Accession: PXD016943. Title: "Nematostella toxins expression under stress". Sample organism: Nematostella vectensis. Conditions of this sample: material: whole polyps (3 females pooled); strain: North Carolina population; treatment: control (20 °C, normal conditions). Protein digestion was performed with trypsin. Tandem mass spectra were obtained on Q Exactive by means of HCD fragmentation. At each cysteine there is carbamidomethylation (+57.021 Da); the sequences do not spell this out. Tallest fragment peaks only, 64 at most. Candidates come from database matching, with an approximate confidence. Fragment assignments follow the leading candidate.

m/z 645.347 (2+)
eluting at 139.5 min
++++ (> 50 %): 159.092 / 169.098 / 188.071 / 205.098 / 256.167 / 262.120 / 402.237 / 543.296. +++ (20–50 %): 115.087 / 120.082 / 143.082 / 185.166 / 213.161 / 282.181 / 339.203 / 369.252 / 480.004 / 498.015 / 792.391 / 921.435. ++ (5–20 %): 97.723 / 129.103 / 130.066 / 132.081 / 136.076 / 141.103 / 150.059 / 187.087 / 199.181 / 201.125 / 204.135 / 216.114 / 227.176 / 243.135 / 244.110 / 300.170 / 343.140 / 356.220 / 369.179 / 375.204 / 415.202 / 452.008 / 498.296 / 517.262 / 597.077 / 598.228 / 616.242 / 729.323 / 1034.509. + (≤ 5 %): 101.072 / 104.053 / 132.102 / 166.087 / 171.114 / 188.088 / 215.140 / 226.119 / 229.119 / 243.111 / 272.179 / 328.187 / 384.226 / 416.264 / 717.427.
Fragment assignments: 204.135 = y2 +GK; 402.237 = y4 +PT; 517.262 = y5 +D; 792.391 = y8 +FGA; 921.435 = y9 +E; 143.082 = b1 +[Carbamyl]-V; 256.167 = b2 +L; 369.252 = b3 +L; 498.296 = b4 +E; 129.103 = y1-H2O; 384.226 = y4-H2O; 115.087 = a1; 356.220 = int LLE; 120.082 = imm(F)
Peptide: [Carbamyl]-VLLEFGADPTGK [85%]
PTMs: carbamylation on the N-terminus | Elemental formula: C58H92N14O19 | Calculated mass: 1288.6663 Da | Backbone bonds with an ion: 7 of 11 | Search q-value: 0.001 | Protein: Myotrophin (NEMVEDRAFT_v1g236771, A7RZ60) | Residues: 95-106 | Protein's organism: Nematostella vectensis | Order not fixed by the main ion series: F5-A7, P9-T10, G11-K12